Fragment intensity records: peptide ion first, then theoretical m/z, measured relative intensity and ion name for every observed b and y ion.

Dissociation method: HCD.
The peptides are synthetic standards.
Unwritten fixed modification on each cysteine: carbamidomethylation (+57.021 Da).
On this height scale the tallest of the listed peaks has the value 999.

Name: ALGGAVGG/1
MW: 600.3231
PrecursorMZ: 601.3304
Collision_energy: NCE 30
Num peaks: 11
185.13 30 b_2
232.13 100 y_3
242.15 20 b_3
299.17 120 b_4
303.17 50 y_4
360.19 50 y_5
370.21 889 b_5
417.21 150 y_6
469.28 999 b_6
526.30 190 b_7
530.29 10 y_7

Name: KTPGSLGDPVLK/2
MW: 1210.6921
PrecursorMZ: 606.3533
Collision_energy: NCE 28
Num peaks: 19
147.11 60 y_1
230.15 220 b_2
260.20 100 y_2
327.20 10 b_3
427.22 10 b_9++
456.32 490 y_4
491.78 819 y_10++
533.30 40 b_11++
542.31 150 y_11++
584.34 30 b_6
628.37 80 y_6
741.45 40 y_7
756.39 210 b_8
828.48 70 y_8
885.50 120 y_9
952.51 80 b_10
982.56 999 y_10
1065.59 70 b_11
1083.60 120 y_11

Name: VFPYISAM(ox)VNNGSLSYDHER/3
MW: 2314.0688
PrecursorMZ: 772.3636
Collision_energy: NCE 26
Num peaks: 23
175.12 35 y_1
221.11 53 y_3++
247.14 298 b_2
441.22 70 y_3
460.22 53 y_7++
556.25 88 y_4
589.27 70 y_10++
620.34 53 b_5
646.29 105 y_11++
695.82 53 y_12++
719.31 123 y_5
769.34 70 y_13++
804.86 140 y_14++
806.34 280 y_6
848.37 666 y_15++
904.92 543 y_16++
919.43 105 y_7
986.45 263 y_17++
1006.46 70 y_8
1034.97 999 y_18++
1063.48 123 y_9
1177.52 88 y_10
1291.57 53 y_11

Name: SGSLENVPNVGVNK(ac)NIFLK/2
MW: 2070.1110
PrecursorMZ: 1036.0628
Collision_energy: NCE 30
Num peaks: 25
145.06 10 b_2
147.11 30 y_1
232.09 70 b_3
260.20 30 y_2
345.18 50 b_4
407.27 90 y_3
474.22 90 b_5
520.35 30 y_4
588.26 120 b_6
634.39 60 y_5
687.33 430 b_7
692.90 90 y_12++
742.44 10 y_13++
804.50 40 y_6
898.43 10 b_9
918.54 120 y_7
997.49 30 b_10
1017.61 30 y_8
1074.63 230 y_9
1153.58 10 b_12
1173.70 60 y_10
1287.74 30 y_11
1384.79 999 y_12
1483.86 50 y_13
1597.91 30 y_14

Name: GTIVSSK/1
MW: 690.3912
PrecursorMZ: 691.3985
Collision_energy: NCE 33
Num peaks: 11
147.11 182 y_1
159.08 39 b_2
234.14 285 y_2
272.16 350 b_3
321.18 999 y_3
371.23 169 b_4
420.25 532 y_4
458.26 91 b_5
533.33 104 y_5
545.29 26 b_6
634.38 39 y_6

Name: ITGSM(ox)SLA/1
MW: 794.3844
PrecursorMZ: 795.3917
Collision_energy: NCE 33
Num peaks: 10
203.14 222 y_2
215.14 721 b_2
272.16 361 b_3
359.19 666 b_4
437.21 500 y_4
506.23 888 b_5
524.24 139 y_5
593.26 999 b_6
682.31 305 y_7
706.34 389 b_7

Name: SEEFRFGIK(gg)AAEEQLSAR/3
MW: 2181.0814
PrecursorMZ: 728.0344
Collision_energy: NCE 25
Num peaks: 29
175.12 120 y_1
217.08 390 b_2
246.16 90 y_2
333.19 260 y_3
346.12 100 b_3
446.27 150 y_4
574.33 280 y_5
604.81 360 b_9++
608.82 400 y_10++
640.33 230 b_10++
649.29 190 b_5
665.36 120 y_11++
675.84 310 b_11++
703.37 509 y_6
740.36 220 b_12++
767.40 130 y_13++
796.36 130 b_6
804.89 130 b_13++
832.42 829 y_7
845.46 220 y_14++
853.38 200 b_7
868.92 100 b_14++
903.45 999 y_8
918.99 370 y_15++
925.46 150 b_15++
966.47 759 b_8
974.49 839 y_9
983.51 859 y_16++
1208.61 100 b_9

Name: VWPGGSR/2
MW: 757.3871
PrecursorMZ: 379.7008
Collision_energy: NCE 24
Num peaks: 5
175.12 20 y_1
237.13 380 y_5++
286.15 190 b_2
376.19 60 y_4
473.25 999 y_5

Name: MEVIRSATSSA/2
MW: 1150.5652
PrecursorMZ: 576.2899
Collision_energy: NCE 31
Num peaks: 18
177.09 599 y_2
261.09 999 b_2
264.12 140 y_3
360.16 280 b_3
365.17 70 y_4
394.21 50 b_7++
444.73 50 b_8++
488.25 20 b_9++
629.34 110 b_5
679.34 260 y_7
716.38 50 b_6
787.41 230 b_7
792.42 450 y_8
888.46 380 b_8
891.49 859 y_9
975.49 390 b_9
1020.53 290 y_10
1062.52 80 b_10

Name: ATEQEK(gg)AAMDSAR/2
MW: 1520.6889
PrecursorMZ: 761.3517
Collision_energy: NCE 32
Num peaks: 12
173.09 110 b_2
175.12 150 y_1
333.19 250 y_3
448.22 200 y_4
559.24 150 b_5
579.26 350 y_5
650.29 619 y_6
721.33 999 y_7
963.47 629 y_8
1092.51 529 y_9
1220.57 210 y_10
1349.61 130 y_11